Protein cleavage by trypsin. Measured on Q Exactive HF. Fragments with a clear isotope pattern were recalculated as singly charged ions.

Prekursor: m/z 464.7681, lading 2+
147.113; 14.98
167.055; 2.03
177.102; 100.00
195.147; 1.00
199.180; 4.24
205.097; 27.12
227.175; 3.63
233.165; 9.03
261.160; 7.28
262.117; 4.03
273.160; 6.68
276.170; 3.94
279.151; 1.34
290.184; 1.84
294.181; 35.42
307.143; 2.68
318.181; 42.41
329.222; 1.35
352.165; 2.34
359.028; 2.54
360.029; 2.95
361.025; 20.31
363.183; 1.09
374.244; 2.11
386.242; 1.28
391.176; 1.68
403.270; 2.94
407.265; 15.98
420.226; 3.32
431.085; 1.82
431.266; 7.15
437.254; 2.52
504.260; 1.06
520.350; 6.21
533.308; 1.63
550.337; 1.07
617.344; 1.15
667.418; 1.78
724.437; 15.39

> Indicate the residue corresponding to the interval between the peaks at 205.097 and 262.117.
The gap comes to 57.020. The residue that fits is glycine (G), residue mass 57.021.

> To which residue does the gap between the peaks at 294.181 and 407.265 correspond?
A residue mass of 113.084, that of leucine or isoleucine (L/I), matches the observed gap of 113.084.

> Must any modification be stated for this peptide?
None.

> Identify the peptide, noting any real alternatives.
  GFGFILFK | high

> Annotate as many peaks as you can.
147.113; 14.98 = y1
167.055; 2.03 = unknown
177.102; 100.00 = a2
195.147; 1.00 = unknown
199.180; 4.24 = internal-IL-CO
205.097; 27.12 = b2
227.175; 3.63 = internal-IL
233.165; 9.03 = internal-FI-CO
261.160; 7.28 = internal-FI
262.117; 4.03 = b3
273.160; 6.68 = unknown
276.170; 3.94 = y2-H2O
279.151; 1.34 = unknown
290.184; 1.84 = unknown
294.181; 35.42 = y2
307.143; 2.68 = unknown
318.181; 42.41 = internal-GFI
329.222; 1.35 = unknown
352.165; 2.34 = internal-FGF
359.028; 2.54 = unknown
360.029; 2.95 = unknown
361.025; 20.31 = unknown
363.183; 1.09 = unknown
374.244; 2.11 = internal-FIL
386.242; 1.28 = unknown
391.176; 1.68 = b4-H2O
403.270; 2.94 = unknown
407.265; 15.98 = y3
420.226; 3.32 = unknown
431.085; 1.82 = unknown
431.266; 7.15 = internal-GFIL
437.254; 2.52 = unknown
504.260; 1.06 = b5-H2O
520.350; 6.21 = y4
533.308; 1.63 = unknown
550.337; 1.07 = unknown
617.344; 1.15 = b6-H2O
667.418; 1.78 = y5
724.437; 15.39 = y6

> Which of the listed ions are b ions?
b2 and b3.

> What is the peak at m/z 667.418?
What appears at m/z 667.418 is y5, namely the last 5 residues (FILFK), charge 1+.

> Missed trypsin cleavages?
Zero.

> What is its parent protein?
Heterogeneous nuclear ribonucleoprotein A/B (HNRNPAB, Q99729), residues 111 to 118.